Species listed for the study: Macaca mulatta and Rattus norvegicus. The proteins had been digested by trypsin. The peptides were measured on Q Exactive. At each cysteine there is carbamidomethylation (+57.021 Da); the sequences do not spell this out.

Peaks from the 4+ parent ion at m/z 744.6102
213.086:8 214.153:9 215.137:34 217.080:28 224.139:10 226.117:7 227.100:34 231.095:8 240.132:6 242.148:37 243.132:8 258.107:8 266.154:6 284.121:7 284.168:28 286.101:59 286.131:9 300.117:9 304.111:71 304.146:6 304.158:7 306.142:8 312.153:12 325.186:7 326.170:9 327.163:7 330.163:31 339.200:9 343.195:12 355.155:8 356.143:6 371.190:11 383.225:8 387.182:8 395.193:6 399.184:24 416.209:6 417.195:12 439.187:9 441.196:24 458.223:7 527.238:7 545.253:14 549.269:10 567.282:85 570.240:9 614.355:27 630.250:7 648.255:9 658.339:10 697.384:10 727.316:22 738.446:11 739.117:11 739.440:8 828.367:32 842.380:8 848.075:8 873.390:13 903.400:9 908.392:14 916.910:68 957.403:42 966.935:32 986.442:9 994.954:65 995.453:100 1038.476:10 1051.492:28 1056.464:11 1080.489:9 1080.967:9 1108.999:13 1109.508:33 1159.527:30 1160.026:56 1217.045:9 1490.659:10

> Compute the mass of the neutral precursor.
2974.412 Da, where the mass equals 4 times (m/z − 1.00728).

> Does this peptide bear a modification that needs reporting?
No, nothing to report.

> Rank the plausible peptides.
1. SDTLQITDLGVSGAREEFVETCPGEHK	0.99

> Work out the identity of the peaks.
213.086 → internal ET-H2O
214.153 → internal LQ-CO
215.137 → internal TL
217.080 → internal DT
231.095 → internal ET
242.148 → internal LQ
284.121 → internal PGE
284.168 → y2
286.101 → b3-H2O
304.111 → b3
312.153 → internal DTL-H2O
325.186 → internal TLQ-H2O
330.163 → internal DTL
343.195 → internal TLQ
355.155 → y6-H2O++
387.182 → internal TDLG
399.184 → b4-H2O
417.195 → b4
458.223 → internal DTLQ
527.238 → b5-H2O
545.253 → b5
549.269 → y5-H2O
567.282 → y5
658.339 → b6
727.316 → y6
828.367 → y7
873.390 → y15++
908.392 → y16-NH3++
916.910 → y16++
957.403 → y8
986.442 → y18-NH3++
994.954 → y18++
995.453 → y18++ iso1
1038.476 → y9-H2O
1051.492 → y19++
1056.464 → y9
1108.999 → y20++
1109.508 → y20++ iso1
1159.527 → y21++
1160.026 → y21++ iso1

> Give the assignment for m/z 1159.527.
The ion y21++ accounts for m/z 1159.527: the last 21 residues (TDLGVSGAREEFVETCPGEHK), charge 2+.

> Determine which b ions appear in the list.
b3, b4, b5 and b6.

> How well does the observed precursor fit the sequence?
We calculate m/z 744.6067, so the error is +4.7 ppm.